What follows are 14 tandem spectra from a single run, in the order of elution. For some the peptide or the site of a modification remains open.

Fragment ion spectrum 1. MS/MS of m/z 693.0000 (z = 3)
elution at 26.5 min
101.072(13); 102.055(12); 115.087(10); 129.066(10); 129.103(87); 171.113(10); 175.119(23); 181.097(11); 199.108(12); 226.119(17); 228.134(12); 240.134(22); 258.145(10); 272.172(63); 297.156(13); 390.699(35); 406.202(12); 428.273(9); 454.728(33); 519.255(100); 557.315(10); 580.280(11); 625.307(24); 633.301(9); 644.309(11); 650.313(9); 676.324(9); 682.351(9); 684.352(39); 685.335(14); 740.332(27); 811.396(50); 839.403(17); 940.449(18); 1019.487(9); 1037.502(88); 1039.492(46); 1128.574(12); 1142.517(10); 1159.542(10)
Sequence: AGPAKEQEPMPTVDSHEPR isolated at M+1 (prob. 0.90)
Theoretical neutral mass: 2074.9742 Da
Fragment assignments: y1 at 175.12, y2 at 272.17, y5 at 625.31, y6 at 740.33, y7 at 839.40, y8 at 940.45, y9 at 1037.50, y9++ at 519.26, y11++ at 633.30, b2 at 129.07, b3 at 226.12, b4 at 297.16, b7 at 682.35, b8 at 811.40, b8++ at 406.20, b9++ at 454.73, b10 at 1039.49, y9-H2O at 1019.49, a2 at 101.07, int. PT-CO at 171.11, int. PT-H2O at 181.10, int. PT at 199.11, int. KE-H2O at 240.13, int. KE at 258.15, imm(E) at 102.06

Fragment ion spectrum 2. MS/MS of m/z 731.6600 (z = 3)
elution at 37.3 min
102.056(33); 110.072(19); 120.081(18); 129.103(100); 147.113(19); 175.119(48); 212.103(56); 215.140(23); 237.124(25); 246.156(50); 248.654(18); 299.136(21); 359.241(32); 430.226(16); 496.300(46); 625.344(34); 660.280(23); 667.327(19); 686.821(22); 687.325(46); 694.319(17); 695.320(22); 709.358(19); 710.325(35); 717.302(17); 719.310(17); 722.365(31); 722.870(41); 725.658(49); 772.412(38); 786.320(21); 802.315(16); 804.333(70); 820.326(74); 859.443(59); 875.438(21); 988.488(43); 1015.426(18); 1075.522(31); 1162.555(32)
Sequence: RDQM[+15.9949]EGSPNSSESFEHIAR (prob. 0.98)
Theoretical neutral mass: 2191.9553 Da
Fragment assignments: y1 at 175.12, y2 at 246.16, y3 at 359.24, y4 at 496.30, y4++ at 248.65, y5 at 625.34, y6 at 772.41, y7 at 859.44, y7++ at 430.23, y8 at 988.49, y9 at 1075.52, y10 at 1162.56, y12++ at 687.33, b7 at 820.33, b7-H2O at 802.32, precursor-CH4SO+++ at 710.33, precursor-H2O+++ at 725.66, int. PN at 212.10, int. SPN at 299.14, imm(E) at 102.06, imm(H) at 110.07, imm(F) at 120.08

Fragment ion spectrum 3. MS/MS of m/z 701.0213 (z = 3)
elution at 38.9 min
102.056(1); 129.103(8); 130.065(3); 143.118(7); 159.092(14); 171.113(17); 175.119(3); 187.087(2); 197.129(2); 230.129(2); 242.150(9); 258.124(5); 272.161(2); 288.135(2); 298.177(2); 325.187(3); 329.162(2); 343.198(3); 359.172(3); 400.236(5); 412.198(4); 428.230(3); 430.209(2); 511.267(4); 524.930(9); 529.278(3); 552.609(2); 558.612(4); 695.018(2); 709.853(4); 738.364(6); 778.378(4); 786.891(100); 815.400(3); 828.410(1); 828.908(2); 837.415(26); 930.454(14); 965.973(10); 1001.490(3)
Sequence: VAAWTPGPASNREAATASTSR (prob. 0.90)
Theoretical neutral mass: 2100.0348 Da
Fragment assignments: y1 at 175.12, y14++ at 709.85, y15++ at 738.36, y16++ at 786.89, y17++ at 837.42, y18++ at 930.45, y19++ at 965.97, y20++ at 1001.49, b2 at 171.11, b3 at 242.15, b4 at 428.23, b5 at 529.28, y16-NH3++ at 778.38, y17-H2O++ at 828.41, y17-NH3++ at 828.91, b5-H2O at 511.27, a2 at 143.12, a4 at 400.24, precursor-H2O+++ at 695.02, int. AW-CO at 230.13, int. AW at 258.12, int. WT at 288.14, int. AAW at 329.16, int. AWT at 359.17, int. AAWT at 430.21, imm(E) at 102.06, imm(W) at 159.09

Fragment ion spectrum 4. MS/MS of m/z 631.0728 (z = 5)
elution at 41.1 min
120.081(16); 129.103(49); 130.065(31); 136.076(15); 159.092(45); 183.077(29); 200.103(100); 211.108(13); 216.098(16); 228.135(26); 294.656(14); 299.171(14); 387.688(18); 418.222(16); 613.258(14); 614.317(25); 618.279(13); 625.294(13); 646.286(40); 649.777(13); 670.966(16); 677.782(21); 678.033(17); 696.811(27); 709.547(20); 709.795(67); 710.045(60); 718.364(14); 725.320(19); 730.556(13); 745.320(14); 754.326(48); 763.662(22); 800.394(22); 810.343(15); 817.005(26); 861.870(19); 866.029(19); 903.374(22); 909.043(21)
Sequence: AQVQEFC[+57.0215]DYGTKEEC[+57.0215]MKASDADRPC[+57.0215]R (prob. 0.90)
Theoretical neutral mass: 3150.3263 Da
Fragment assignments: y4++ at 294.66, y6++ at 387.69, y15+++ at 618.28, y17+++ at 670.97, y18+++ at 725.32, y19+++ at 763.66, y21+++ at 866.03, y22+++ at 909.04, b2 at 200.10, b3 at 299.17, b21+++ at 817.01, b2-NH3 at 183.08, imm(F) at 120.08, imm(Y) at 136.08

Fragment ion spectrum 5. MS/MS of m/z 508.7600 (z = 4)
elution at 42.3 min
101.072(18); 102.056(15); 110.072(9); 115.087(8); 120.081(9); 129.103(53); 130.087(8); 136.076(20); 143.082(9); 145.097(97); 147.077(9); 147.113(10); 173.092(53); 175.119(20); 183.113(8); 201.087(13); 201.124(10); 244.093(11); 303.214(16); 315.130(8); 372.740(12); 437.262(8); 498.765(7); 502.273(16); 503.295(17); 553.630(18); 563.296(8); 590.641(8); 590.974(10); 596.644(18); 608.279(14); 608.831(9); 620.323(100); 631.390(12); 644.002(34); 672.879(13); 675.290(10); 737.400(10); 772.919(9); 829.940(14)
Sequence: TAAEN[+0.9840]AEKVEDELKAEKR (prob. 0.85) or TAAENAEKVEDELKAEKR isolated at M+1 (prob. 0.15)
Theoretical neutral mass: 2031.0120 Da
Fragment assignments for the leading candidate: y1 at 175.12, y2 at 303.21, y4 at 503.30, y5 at 631.39, y6++ at 372.74, y7++ at 437.26, y10++ at 608.83, y11++ at 672.88, y12++ at 737.40, y13++ at 772.92, b2 at 173.09, a2 at 145.10, imm(E) at 102.06

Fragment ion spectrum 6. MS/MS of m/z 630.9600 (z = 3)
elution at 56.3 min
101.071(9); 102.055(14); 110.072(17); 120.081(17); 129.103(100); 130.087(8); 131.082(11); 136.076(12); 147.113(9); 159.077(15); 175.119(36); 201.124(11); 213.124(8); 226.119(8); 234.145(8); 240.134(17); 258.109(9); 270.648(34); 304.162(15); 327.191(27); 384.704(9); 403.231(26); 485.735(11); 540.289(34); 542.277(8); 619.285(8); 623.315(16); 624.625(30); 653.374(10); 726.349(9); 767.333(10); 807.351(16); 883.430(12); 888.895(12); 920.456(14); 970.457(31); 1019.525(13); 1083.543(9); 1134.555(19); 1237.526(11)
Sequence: KEYEQELSDDLHVER isolated at M+1 (prob. 0.85)
Theoretical neutral mass: 1888.8803 Da
Fragment assignments: y1 at 175.12, y2 at 304.16, y3 at 403.23, y4 at 540.29, y4++ at 270.65, y5 at 653.37, y5++ at 327.19, y6++ at 384.70, y7 at 883.43, y8 at 970.46, y8++ at 485.74, y9 at 1083.54, y9++ at 542.28, b6 at 807.35, b10 at 1237.53, y12-H2O++ at 726.35, b2-H2O at 240.13, int. LS at 201.12, int. EQ at 258.11, imm(Q) at 101.07, imm(E) at 102.06, imm(H) at 110.07, imm(Y) at 136.08

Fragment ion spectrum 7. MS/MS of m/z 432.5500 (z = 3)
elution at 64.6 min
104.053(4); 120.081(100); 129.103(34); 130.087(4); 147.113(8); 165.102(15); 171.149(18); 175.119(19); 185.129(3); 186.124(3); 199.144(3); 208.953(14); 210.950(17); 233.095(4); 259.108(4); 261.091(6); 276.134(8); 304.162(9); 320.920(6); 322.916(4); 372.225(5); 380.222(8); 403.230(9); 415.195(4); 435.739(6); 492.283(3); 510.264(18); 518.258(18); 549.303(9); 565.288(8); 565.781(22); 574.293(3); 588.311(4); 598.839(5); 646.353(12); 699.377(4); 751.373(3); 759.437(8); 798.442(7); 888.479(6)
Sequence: FQMELKDVER isolated at M+1 (prob. 0.90)
Theoretical neutral mass: 1293.6387 Da
Fragment assignments: y1 at 175.12, y2 at 304.16, y3 at 403.23, y4 at 518.26, y5 at 646.35, y6 at 759.44, y6++ at 380.22, y7 at 888.48, y8++ at 510.26, y9++ at 574.29, b2 at 276.13, y7-H2O++ at 435.74, y9-H2O++ at 565.29, y9-NH3++ at 565.78, b2-NH3 at 259.11, int. ME-CO at 233.10, int. ME at 261.09, imm(M) at 104.05, imm(F) at 120.08

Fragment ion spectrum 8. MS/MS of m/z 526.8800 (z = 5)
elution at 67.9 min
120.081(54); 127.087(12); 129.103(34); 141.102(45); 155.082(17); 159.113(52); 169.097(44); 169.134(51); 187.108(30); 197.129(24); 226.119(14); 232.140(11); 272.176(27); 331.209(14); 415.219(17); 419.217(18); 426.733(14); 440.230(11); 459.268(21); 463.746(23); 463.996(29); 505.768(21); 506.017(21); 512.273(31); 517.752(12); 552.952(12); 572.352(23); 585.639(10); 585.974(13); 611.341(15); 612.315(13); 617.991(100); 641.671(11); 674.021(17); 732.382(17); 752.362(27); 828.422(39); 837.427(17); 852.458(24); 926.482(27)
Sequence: SVIDPVPAPVGDSHVDGAAKSLDKQK (prob. 0.90)
Theoretical neutral mass: 2629.3711 Da
Fragment assignments: y16++ at 828.42, y17+++ at 585.64, y18++ at 926.48, y18+++ at 617.99, y19+++ at 641.67, y20+++ at 674.02, b2 at 187.11, b4 at 415.22, b5 at 512.27, b6 at 611.34, y1-H2O at 129.10, b2-H2O at 169.10, a2 at 159.11, int. PV-CO at 169.13, int. PV at 197.13, y17+++ M+1 at 585.97

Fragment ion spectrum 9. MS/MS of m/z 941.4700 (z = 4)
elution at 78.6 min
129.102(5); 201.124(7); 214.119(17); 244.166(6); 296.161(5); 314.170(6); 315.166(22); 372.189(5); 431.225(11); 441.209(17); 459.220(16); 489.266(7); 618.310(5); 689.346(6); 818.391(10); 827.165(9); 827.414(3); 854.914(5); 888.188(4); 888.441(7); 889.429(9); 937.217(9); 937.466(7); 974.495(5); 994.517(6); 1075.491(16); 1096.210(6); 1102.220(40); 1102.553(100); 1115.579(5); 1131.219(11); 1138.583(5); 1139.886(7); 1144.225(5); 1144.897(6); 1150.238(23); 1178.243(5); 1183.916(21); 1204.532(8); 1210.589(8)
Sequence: GGVTGSPEASISGSKGDLKSSKASLGSLEGEAEAEASSPK (prob. 0.90)
Theoretical neutral mass: 3761.8443 Da
Fragment assignments: y2 at 244.17, y5 at 489.27, y6 at 618.31, y7 at 689.35, y8 at 818.39, y9 at 889.43, y11 at 1075.49, y12 at 1204.53, y23++ at 1138.58, y27+++ at 888.44, y34+++ at 1102.22, y35+++ at 1131.22, y36+++ at 1150.24, y37+++ at 1183.92, y37++++ at 888.19, b3 at 214.12, b4 at 315.17, b5 at 372.19, b6 at 459.22, b37+++ at 1144.90, y1-H2O at 129.10, y3-NH3 at 314.17, b6-H2O at 441.21, a6 at 431.23, precursor-NH3++++ at 937.22, int. VT at 201.12, precursor-NH3++++ M+1 at 937.47, y34+++ M+1 at 1102.55

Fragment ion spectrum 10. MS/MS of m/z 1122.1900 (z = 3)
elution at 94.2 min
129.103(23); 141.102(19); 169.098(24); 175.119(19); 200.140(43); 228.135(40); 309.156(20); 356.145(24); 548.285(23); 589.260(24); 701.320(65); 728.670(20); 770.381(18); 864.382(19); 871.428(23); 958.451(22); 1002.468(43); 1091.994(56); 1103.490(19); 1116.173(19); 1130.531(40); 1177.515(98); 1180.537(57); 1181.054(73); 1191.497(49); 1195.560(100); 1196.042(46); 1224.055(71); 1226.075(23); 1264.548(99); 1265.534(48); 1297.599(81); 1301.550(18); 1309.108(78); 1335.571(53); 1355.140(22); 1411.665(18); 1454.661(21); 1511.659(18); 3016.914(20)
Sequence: NLNNSNLFSPVNRDSENLASPSEYPENGER isolated at M+1 (prob. 0.90)
Theoretical neutral mass: 3362.5400 Da
Fragment assignments: y1 at 175.12, y6 at 701.32, y7 at 864.38, y10 at 1177.52, y10++ at 589.26, y11 at 1264.55, y12 at 1335.57, y21++ at 1180.54, y22++ at 1224.06, y23++ at 1297.60, y26++ at 1454.66, b2 at 228.14, b7 at 770.38, b17++ at 958.45, a2 at 200.14, precursor-NH3+++ at 1116.17

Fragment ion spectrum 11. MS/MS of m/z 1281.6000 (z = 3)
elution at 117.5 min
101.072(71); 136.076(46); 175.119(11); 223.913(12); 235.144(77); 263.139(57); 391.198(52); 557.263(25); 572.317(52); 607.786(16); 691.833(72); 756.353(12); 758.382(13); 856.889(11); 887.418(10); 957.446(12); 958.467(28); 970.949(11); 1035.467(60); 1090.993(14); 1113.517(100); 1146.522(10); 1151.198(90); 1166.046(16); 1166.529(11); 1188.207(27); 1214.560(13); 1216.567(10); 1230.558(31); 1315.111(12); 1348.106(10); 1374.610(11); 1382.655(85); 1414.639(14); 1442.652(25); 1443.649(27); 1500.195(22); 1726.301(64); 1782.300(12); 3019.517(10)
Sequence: YVQPPEMIGPMRPEQFSDEVEPATPEEGEPATQR isolated at M+1 (prob. 0.90)
Theoretical neutral mass: 3840.7611 Da
Fragment assignments: y1 at 175.12, y5 at 572.32, y7 at 758.38, y8 at 887.42, y10 at 1113.52, y10++ at 557.26, y11 at 1214.56, y11++ at 607.79, y13 at 1382.66, y13++ at 691.83, y14++ at 756.35, y26++ at 1442.65, y31++ at 1726.30, y31+++ at 1151.20, b2 at 263.14, b3 at 391.20, b8 at 958.47, b20++ at 1166.05, b21++ at 1230.56, a2 at 235.14, imm(Q) at 101.07, imm(Y) at 136.08

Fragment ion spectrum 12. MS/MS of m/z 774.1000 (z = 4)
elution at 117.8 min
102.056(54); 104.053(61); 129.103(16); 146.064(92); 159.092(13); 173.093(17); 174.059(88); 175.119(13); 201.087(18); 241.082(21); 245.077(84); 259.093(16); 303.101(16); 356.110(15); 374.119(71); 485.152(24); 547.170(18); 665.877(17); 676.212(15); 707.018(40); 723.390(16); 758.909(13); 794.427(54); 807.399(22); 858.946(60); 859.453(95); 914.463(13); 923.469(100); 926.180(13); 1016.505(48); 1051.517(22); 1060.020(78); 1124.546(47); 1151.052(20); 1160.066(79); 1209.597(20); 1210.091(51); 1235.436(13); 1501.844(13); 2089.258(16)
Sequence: [+42.0106]-MEDEEVAESWEEAADSGEIDRRLEKK (prob. 0.90)
Theoretical neutral mass: 3092.3881 Da
Fragment assignments: y11++ at 665.88, y12++ at 723.39, y13++ at 758.91, y14++ at 794.43, y15++ at 858.95, y16++ at 923.47, y17++ at 1016.51, y18++ at 1060.02, y18+++ at 707.02, y19++ at 1124.55, y20++ at 1160.07, y21++ at 1209.60, b1 at 174.06, b2 at 303.10, b4 at 547.17, b5 at 676.21, y1-H2O at 129.10, y16-H2O++ at 914.46, y18-NH3++ at 1051.52, y20-H2O++ at 1151.05, a1 at 146.06, int. AE-CO at 173.09, int. AE at 201.09, int. EE-H2O at 241.08, int. ED at 245.08, int. EE at 259.09, int. EDE-H2O at 356.11, int. EDE at 374.12, imm(E) at 102.06, imm(M) at 104.05, imm(W) at 159.09, y15++ M+1 at 859.45, y21++ M+1 at 1210.09

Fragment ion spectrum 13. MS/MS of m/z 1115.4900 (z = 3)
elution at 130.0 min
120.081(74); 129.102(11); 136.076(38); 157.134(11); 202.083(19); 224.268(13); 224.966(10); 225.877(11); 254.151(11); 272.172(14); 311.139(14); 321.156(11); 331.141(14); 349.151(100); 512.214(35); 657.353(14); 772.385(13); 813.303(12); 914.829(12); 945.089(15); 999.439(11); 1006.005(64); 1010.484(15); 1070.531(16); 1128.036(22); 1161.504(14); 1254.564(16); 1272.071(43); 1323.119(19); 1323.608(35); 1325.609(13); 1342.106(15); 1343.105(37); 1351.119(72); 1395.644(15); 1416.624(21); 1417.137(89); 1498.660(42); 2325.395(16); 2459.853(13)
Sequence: NSFYMGTC[+57.0215]Q[+0.9840]DEPEQLDDWNRIAELQQR (prob. 0.75) or NSFYMGTC[+57.0215]QDEPEQLDDWNRIAELQQR isolated at M+1 (prob. 0.15)
Fragment assignments for the leading candidate: y10++ at 657.35, y12++ at 772.39, y16++ at 1006.01, y17++ at 1070.53, y18++ at 1128.04, y23++ at 1417.14, y24++ at 1498.66, y24+++ at 999.44, b2 at 202.08, b3 at 349.15, b4 at 512.21, y22-NH3++ at 1343.11, b3-H2O at 331.14, a3 at 321.16, int. FY at 311.14, imm(F) at 120.08, imm(Y) at 136.08

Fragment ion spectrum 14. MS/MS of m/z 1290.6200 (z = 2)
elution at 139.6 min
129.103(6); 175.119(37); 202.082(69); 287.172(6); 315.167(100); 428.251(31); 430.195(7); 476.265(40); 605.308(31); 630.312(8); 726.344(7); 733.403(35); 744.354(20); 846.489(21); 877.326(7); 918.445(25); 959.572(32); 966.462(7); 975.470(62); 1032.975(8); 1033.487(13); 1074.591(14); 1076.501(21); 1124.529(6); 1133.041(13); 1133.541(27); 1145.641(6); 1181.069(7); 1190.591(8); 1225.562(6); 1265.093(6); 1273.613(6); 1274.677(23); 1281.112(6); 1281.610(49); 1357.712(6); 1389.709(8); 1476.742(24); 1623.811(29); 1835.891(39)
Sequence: SNILSDNPDFSDEADIIKEGMIR isolated at M+1 (prob. 0.90)
Theoretical neutral mass: 2578.2221 Da
Fragment assignments: y1 at 175.12, y4 at 476.27, y5 at 605.31, y6 at 733.40, y7 at 846.49, y8 at 959.57, y9 at 1074.59, y10 at 1145.64, y11 at 1274.68, y12 at 1389.71, y13 at 1476.74, y14 at 1623.81, y16 at 1835.89, y16++ at 918.45, y17++ at 975.47, y18++ at 1032.98, y19++ at 1076.50, y20++ at 1133.04, b2 at 202.08, b3 at 315.17, b4 at 428.25, b6 at 630.31, b7 at 744.35, y17-H2O++ at 966.46, y20-NH3++ at 1124.53, y21-NH3++ at 1181.07, b7-H2O at 726.34, a3 at 287.17, precursor-H2O++ at 1281.11, precursor-NH3++ at 1281.61, int. LSDN at 430.20, y20++ M+1 at 1133.54

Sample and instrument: organism=Homo sapiens. Sample details: strain: K562; material: cytoplasmic fraction; extract: total protein; method: nanoLC-MS/MS Q Exactive Plus, data-dependent. Peptides were generated by digestion with trypsin. Spectra were acquired by HCD fragmentation.